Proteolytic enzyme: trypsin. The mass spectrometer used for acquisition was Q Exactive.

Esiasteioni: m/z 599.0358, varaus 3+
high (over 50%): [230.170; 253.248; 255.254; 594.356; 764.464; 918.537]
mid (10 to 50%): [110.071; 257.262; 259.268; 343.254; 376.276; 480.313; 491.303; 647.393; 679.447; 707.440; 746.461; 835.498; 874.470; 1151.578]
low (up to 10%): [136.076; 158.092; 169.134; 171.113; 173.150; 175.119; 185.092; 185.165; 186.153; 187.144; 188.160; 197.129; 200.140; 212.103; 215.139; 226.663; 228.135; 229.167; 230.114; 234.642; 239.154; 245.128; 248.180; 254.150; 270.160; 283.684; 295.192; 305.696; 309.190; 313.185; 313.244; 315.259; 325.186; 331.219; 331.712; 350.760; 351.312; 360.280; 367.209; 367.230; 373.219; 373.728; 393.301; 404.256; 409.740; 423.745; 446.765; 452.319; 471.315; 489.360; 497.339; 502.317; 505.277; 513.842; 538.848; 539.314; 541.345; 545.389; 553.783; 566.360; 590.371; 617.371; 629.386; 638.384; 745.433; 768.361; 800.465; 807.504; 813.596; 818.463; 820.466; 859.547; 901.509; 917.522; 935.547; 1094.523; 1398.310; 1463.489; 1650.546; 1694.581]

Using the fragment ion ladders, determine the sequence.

The precursor sits at m/z 599.0358 with charge 3+, so the neutral mass is 1794.086 Da.

y ions in order from the C-terminus, measured from water plus a proton (19.018):
y1 376.276: +357.258 = K(+229.16)
y2 491.303: +115.027 = D
y3 590.371: +99.068 = V
y4 647.393: +57.022 = G
y5 746.461: +99.068 = V
y6 859.547: +113.086 = L/I
Going from the last y ion to the whole peptide (MH+): 935.55 = an open gap

Here is the b series, read from the N-terminus and starting from a proton (1.007):
b1 343.254: +342.247 = L/I with the terminal +229.16
b2 480.313: +137.059 = H
b3 594.356: +114.043 = N
b4 707.440: +113.084 = L/I
b5 764.464: +57.024 = G
b6 835.498: +71.034 = A

Joining the ladders at b 835.498 and y 859.547: 101.06 = T

Assigned peptide (+229.16)-IHNIGATLVGVDK(+229.16), theoretical mass 1794.077 Da. Note that the steps do not separate L from I.

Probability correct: 99%
Assigned peaks: 110.071 (imm. H), 171.113 (int. IG), 187.144 (int. TL-CO), 197.129 (int. TL-H2O), 200.140 (int. NI-CO), 212.103 (int. GAT-H2O), 215.139 (int. TL), 228.135 (int. NI), 230.114 (int. GAT), 230.170 (intact tag), 315.259 (a1), 343.254 (b1), 376.276 (y1), 409.740 (b6-NH3++), 452.319 (a2), 480.313 (b2), 491.303 (y2), 566.360 (a3), 590.371 (y3), 594.356 (b3), 629.386 (y4-H2O), 647.393 (y4), 679.447 (a4), 707.440 (b4), 746.461 (y5), 764.464 (b5), 807.504 (a6), 835.498 (b6), 859.547 (y6), 918.537 (b7-H2O)